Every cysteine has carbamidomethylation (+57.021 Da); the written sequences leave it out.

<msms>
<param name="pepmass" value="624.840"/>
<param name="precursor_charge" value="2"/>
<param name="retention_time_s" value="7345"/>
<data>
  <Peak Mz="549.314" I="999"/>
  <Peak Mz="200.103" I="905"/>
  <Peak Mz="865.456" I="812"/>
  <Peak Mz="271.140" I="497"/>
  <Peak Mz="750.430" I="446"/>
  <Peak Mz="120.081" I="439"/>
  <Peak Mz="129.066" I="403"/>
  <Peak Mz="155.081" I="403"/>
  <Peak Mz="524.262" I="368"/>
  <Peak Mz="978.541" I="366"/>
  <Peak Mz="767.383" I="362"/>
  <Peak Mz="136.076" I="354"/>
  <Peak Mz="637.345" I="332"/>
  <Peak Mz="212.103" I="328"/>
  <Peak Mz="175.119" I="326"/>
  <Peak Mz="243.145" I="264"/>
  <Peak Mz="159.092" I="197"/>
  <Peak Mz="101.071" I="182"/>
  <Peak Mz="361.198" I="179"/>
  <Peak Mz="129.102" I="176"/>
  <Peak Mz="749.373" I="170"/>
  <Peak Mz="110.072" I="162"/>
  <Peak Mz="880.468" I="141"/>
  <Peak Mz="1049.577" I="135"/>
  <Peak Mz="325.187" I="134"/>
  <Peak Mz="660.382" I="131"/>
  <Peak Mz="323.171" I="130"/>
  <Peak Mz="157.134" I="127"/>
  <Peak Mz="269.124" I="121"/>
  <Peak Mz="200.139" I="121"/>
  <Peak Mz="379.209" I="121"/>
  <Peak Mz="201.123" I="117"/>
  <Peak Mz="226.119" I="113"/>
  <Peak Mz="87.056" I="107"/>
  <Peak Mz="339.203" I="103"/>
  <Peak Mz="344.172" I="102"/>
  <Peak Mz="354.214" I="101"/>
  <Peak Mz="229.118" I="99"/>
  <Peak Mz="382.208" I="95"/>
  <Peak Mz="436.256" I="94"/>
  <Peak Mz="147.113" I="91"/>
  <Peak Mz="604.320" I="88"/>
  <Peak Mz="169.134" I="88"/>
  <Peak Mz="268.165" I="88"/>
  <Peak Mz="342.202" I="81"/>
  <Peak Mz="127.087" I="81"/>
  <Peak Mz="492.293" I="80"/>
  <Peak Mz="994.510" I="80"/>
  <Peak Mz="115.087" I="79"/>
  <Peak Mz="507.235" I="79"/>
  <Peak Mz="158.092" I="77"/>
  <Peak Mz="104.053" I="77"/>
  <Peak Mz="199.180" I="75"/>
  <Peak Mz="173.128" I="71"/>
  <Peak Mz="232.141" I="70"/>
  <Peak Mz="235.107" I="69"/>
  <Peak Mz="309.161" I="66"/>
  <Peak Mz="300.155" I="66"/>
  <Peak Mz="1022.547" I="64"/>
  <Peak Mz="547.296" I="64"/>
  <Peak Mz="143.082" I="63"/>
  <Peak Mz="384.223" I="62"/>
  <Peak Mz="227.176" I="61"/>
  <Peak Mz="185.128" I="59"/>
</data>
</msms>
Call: GAAAIDLLYWR
Assignment confidence: very strong
Modified residues: none; Molecular formula: C59H89N15O15; Calculated monoisotopic mass: 1247.6663 Da; Explained intensity: 55%; Order not fixed by the main ion series: G1-A2
Assignments: 101.071 [a2], 115.087 [int(AA-CO)], 129.066 [b2], 136.076 [imm. Y], 143.082 [int(AA)], 157.134 [int(AI-CO)], 158.092 [y1-NH3], 159.092 [imm. W], 175.119 [y1], 185.128 [int(AI)], 199.180 [int(LL-CO)], 200.103 [b3], 201.123 [int(ID-CO)], 227.176 [int(LL)], 229.118 [int(ID)], 243.145 [a4], 271.140 [b4], 300.155 [int(AID)], 342.202 [int(IDL)], 344.172 [y2-NH3], 361.198 [y2], 384.223 [b5], 507.235 [y3-NH3], 524.262 [y3], 637.345 [y4], 750.430 [y5], 865.456 [y6], 978.541 [y7], 1049.577 [y8]

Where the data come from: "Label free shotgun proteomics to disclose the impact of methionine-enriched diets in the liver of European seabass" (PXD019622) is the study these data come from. Sample source (organism): Dicentrarchus labrax. Conditions of this sample: material: liver; time: 85 days of feeding. Protease: trypsin. Data were collected on Q Exactive.